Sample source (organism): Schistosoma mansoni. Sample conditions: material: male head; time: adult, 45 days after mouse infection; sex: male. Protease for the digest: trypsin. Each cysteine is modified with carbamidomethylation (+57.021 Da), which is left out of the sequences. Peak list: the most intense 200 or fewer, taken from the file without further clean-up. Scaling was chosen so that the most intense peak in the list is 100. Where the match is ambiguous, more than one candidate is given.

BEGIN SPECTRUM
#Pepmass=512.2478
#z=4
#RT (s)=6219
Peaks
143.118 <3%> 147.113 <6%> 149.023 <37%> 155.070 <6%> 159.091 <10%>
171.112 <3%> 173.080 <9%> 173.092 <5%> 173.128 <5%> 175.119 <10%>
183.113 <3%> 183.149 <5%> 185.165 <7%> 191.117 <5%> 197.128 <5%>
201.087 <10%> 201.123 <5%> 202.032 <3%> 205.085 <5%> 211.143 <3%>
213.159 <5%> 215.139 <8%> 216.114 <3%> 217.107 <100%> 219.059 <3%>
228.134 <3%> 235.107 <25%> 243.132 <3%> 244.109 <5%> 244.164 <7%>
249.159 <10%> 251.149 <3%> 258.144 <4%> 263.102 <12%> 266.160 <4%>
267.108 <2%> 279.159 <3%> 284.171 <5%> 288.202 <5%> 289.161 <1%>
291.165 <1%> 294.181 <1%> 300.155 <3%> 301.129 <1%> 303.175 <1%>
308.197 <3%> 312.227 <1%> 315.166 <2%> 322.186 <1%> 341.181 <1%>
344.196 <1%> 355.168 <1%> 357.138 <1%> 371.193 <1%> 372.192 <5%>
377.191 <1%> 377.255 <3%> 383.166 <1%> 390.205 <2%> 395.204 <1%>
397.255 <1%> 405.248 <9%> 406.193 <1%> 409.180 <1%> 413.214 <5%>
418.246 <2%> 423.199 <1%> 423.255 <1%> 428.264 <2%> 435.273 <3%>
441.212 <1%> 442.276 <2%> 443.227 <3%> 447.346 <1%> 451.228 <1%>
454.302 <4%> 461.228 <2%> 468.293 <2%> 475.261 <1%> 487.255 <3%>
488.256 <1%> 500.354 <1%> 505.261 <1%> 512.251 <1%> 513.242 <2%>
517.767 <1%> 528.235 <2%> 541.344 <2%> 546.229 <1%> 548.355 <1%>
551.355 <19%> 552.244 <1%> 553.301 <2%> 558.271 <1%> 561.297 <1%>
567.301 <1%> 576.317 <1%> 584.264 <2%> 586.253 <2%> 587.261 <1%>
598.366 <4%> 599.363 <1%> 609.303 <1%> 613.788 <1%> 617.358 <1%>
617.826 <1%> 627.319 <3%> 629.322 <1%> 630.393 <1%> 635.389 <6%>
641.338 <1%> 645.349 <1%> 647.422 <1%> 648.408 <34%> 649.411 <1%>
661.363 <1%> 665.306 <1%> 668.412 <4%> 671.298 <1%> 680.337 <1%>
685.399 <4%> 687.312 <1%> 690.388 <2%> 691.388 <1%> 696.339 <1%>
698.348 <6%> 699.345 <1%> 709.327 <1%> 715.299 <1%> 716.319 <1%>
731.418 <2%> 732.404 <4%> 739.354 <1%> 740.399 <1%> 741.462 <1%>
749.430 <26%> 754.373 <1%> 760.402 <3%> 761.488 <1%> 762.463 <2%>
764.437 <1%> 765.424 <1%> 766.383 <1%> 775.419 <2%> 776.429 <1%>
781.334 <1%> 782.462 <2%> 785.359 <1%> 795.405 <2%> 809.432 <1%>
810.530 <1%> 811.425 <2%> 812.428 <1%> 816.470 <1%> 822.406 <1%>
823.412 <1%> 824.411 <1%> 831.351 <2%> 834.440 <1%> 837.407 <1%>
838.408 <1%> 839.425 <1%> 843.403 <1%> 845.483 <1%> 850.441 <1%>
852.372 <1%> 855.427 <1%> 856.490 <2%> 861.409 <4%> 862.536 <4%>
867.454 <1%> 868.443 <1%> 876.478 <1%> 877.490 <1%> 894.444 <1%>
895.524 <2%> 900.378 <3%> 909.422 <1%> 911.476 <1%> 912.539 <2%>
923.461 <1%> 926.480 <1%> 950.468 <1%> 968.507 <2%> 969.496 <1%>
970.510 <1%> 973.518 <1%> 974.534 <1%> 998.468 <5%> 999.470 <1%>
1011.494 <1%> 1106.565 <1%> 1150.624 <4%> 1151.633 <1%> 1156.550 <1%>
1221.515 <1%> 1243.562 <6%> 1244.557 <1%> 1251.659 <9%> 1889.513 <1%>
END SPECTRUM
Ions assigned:
- 147.11: y1 +K
- 413.21: y3 +HE
- 528.24: y4 +D
- 698.35: y6 +AV
- 861.41: y7 +Y
- 998.47: y8 +H
- 1243.56: y11 +SGT
- 201.09: b2 +AE
- 300.16: b3 +V
- 258.14: y2-H2O
- 395.20: y3-H2O
- 609.30: y5-H2O
- 680.34: y6-H2O
- 843.40: y7-H2O
- 687.31: y12-NH3++
- 173.09: a2
- 512.25: precursor++++
- 159.09: imm. W
- 699.35: y6 13C
- 999.47: y8 13C
- 1244.56: y11 13C
Peptide call: AEVLGWFSGTHYAVDHEK (0.90)
Formula: C94H132N24O28 | Bonds covered: 9 of 17 | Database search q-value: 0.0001